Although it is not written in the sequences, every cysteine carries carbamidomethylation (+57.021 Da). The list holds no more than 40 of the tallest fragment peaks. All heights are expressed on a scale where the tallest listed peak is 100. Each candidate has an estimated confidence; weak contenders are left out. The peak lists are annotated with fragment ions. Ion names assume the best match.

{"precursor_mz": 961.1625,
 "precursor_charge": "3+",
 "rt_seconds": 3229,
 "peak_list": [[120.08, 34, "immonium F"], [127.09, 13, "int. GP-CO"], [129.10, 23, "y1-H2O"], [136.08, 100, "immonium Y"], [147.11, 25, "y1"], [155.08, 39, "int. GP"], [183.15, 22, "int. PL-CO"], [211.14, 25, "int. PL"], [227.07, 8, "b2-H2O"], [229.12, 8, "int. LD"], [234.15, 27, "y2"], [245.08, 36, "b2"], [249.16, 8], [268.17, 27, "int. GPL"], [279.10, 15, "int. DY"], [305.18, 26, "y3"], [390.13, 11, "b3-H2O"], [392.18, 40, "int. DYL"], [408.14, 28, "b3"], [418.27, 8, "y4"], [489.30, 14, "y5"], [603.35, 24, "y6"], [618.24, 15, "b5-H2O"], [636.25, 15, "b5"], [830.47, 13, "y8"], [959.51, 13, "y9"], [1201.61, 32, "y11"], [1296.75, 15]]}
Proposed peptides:
* EDYLDIYVFGVGPLVNQENINALASK (strong)
Calculated monoisotopic mass: 2880.4545 Da
Precursor error: +3.9 ppm
Share of listed intensity explained: 97%
Bonds covered: 12 of 25
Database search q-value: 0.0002
Source protein: Complement factor B (CFB, A0A3Q2IDD2)
Measured neutral mass: 2880.466 Da

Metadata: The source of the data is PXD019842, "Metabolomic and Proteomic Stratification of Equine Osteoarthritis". Taxon: Equus caballus. Sample conditions: material: synovial fluid; extract: native (no depletion). Proteolytic enzyme: trypsin. Spectrometer: Q Exactive.